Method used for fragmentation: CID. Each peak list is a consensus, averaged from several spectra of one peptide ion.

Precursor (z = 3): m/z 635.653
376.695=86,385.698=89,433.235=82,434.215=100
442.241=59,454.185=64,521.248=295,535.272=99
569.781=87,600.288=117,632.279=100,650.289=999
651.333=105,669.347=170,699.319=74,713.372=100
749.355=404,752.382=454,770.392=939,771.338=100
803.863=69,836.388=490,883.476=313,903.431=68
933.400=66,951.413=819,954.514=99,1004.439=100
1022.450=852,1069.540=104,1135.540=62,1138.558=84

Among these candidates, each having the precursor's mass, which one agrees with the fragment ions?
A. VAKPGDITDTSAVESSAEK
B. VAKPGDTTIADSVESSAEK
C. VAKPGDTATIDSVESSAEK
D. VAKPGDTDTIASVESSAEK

The peptide is VAKPGDTTIADSVESSAEK (B).

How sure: very high
Peak labels: 434.215 (y4), 521.248 (y5), 650.289 (y6), 749.355 (y7), 836.388 (y8), 951.413 (y9), 1022.450 (y10), 1135.540 (y11), 803.863 (y16^2), 903.431 (y18^2), 669.347 (b7), 770.392 (b8), 385.698 (b8^2), 883.476 (b9), 442.241 (b9^2), 954.514 (b10), 1069.540 (b11), 535.272 (b11^2), 632.279 (y6-H2O), 933.400 (y9-H2O), 1004.439 (y10-H2O), 651.333 (b7-H2O), 752.382 (b8-H2O), 376.695 (b8-H2O^2), 433.235 (b9-H2O^2), 1138.558 (b12-H2O), 569.781 (b12-H2O^2)